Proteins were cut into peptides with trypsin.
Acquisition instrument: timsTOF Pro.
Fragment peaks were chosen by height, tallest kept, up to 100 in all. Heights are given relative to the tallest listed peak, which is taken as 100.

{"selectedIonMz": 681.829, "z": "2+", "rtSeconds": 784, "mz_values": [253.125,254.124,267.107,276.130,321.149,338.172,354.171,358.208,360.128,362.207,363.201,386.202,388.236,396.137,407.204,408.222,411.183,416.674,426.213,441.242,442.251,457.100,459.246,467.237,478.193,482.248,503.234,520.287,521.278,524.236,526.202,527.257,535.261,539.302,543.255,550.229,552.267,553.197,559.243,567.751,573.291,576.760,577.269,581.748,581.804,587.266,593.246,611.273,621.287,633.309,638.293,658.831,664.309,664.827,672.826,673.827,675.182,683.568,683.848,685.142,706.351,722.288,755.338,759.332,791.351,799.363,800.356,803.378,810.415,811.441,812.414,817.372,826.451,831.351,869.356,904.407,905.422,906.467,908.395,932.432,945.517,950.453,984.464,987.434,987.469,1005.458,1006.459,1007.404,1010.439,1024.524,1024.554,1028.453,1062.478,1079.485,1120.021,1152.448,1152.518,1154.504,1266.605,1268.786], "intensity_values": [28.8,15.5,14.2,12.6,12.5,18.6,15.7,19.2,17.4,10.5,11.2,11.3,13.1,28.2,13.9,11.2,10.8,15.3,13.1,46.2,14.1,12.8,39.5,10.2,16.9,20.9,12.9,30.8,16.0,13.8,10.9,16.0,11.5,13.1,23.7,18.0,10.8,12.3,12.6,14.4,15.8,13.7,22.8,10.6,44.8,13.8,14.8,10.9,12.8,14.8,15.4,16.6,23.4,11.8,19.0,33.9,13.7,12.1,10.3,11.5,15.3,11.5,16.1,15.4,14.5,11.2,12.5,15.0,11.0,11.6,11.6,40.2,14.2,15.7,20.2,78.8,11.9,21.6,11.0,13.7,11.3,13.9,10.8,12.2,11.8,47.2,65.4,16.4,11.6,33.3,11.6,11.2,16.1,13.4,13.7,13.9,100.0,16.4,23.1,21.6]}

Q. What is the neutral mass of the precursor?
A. M = (m/z − 1.00728) × 2 = 1361.643 Da.

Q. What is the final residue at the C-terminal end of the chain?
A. K (lysine).

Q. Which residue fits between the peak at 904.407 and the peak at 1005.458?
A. For a gap of 101.051, the match is threonine (T), with residue mass 101.048.

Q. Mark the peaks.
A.
mz,ion
358.208,b3
441.242,b4-H2O
503.234,y8++
524.236,y4-H2O
567.751,y9-H2O++
576.760,y9++
633.309,y10++
672.826,parent-H2O++
799.363,y6-H2O
800.356,y6-NH3
817.372,y6
904.407,y7
932.432,b8-H2O
950.453,b8
987.469,y8-H2O
1005.458,y8
1062.478,b9-NH3
1079.485,b9
1152.518,y9

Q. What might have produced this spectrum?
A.
1) PLFTSFQEEHK | almost certain

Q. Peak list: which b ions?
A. b3, b8 and b9.

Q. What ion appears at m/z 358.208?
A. Identity of m/z 358.208: b3 - the first 3 residues (PLF), charge 1+.

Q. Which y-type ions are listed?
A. y6, y7, y8, y9 and y10.

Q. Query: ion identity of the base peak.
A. Peak at m/z 1152.518, assigned y9: the last 9 residues (FTSFQEEHK), charge 1+.